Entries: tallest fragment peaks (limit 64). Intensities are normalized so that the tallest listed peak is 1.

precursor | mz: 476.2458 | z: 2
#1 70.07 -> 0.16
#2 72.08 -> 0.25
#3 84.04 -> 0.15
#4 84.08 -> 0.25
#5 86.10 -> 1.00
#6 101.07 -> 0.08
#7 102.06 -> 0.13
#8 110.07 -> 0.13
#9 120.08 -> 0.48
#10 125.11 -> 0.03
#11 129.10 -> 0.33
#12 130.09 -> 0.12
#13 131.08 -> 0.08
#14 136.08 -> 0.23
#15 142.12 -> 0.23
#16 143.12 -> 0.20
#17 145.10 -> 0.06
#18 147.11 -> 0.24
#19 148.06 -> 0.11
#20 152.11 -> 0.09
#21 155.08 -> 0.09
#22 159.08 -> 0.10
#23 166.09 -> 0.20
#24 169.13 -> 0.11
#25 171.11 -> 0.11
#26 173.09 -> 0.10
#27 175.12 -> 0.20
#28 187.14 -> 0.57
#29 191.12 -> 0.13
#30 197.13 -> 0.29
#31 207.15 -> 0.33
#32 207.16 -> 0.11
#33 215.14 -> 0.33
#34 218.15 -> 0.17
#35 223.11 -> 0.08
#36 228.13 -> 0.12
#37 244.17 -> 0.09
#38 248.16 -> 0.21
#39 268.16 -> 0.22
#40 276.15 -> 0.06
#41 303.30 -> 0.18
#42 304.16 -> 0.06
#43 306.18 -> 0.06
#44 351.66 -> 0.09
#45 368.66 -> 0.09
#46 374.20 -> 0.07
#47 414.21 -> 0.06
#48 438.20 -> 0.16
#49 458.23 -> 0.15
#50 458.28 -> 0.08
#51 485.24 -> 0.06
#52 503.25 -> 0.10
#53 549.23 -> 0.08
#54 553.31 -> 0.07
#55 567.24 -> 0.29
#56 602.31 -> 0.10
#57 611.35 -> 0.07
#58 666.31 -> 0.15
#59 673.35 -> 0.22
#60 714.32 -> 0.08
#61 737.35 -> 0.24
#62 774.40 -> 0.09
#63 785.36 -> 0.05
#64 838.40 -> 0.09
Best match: LTAVEGSM(+15.99)K (prob. 0.99)
Mods: oxidation on M8
Molecular formula: C39H70N10O15S
Calculated monoisotopic mass: 950.4743 Da
Intensity explained: 51%
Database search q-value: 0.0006
Protein match: Enhancer of mRNA-decapping protein 4 (Edc4, Q3UJB9)
Position in protein: 1079-1087
Stretches of unproven order: G6-M8
Fragment ions: 86.10 imm(L/I), 187.14 a2, 215.14 b2, 129.10 y1-H2O, 197.13 b2-H2O, 567.24 y5, 72.08 imm(V), 84.08 imm(K-NH3), 737.35 y7, 147.11 y1, 673.35 y7-CH4SO, 268.16 b3-H2O, 438.20 y4, 84.04 imm(E-H2O), 666.31 y6, 102.06 imm(E), 130.09 y1-NH3, 602.31 y6-CH4SO, 503.25 y5-CH4SO, 838.40 y8, 774.40 y8-CH4SO, 549.23 y5-H2O, 374.20 y4-CH4SO

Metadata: Organism: Mus musculus. Sample conditions: strain: TSGFP trophoblast stem cell line; material: trophoblast stem cells; genotype: Tbl1x-3xFlag overexpression; treatment: PD0325901; dose: 3 µM; extract: anti-FLAG co-immunoprecipitation of nuclear extract, on-bead digest; method: Q Exactive HF. The digesting enzyme was trypsin. For these spectra the fragmentation method was HCD.